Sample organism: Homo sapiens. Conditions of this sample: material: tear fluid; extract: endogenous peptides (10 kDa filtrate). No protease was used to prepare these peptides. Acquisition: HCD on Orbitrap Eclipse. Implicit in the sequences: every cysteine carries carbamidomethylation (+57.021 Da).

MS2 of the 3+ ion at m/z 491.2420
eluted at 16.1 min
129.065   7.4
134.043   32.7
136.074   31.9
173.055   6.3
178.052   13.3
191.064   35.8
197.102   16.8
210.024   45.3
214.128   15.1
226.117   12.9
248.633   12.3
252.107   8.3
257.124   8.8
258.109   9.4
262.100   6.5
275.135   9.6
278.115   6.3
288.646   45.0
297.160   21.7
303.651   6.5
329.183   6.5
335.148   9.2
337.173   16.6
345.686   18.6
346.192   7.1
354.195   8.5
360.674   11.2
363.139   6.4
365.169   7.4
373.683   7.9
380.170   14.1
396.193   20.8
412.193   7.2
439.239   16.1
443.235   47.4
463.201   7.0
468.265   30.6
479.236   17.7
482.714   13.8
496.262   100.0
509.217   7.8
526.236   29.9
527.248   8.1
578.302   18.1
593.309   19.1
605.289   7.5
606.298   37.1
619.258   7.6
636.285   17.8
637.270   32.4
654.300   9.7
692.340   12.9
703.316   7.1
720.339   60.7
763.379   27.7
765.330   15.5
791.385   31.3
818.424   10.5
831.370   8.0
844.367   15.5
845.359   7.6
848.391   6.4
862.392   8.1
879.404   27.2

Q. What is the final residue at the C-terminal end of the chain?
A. Glutamine [Q].

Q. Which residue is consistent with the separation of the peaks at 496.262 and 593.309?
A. The gap equals 97.047 and corresponds to proline (P), which has a residue mass of 97.053.

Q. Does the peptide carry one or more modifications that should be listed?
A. No modification to report.

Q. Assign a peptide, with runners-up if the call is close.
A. GRPQGPPQQGGHQQ, confident, 99%

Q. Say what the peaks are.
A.
m/z 496.262: b5
m/z 288.646: b6-NH3++
m/z 637.270: y6-NH3
m/z 468.265: a5
m/z 526.236: y5
m/z 879.404: y8
m/z 297.160: b6++
m/z 593.309: b6
m/z 345.686: b7++
m/z 479.236: b5-NH3
m/z 197.102: b2-NH3
m/z 337.173: b7-NH3++
m/z 439.239: b4
m/z 765.330: y7-NH3
m/z 214.128: b2
m/z 226.117: internal PQ
m/z 248.633: b5++
m/z 818.424: b8
m/z 654.300: y6
m/z 275.135: y2
m/z 258.109: y2-NH3
m/z 257.124: y2-H2O
m/z 252.107: internal GGH
m/z 129.065: y1-H2O
m/z 412.193: y3
Probably co-isolated: RATNYNAGD (2+), giving y1 134.043, y2 191.064, y3 262.100, b4 443.235, b5 606.298, b6 720.339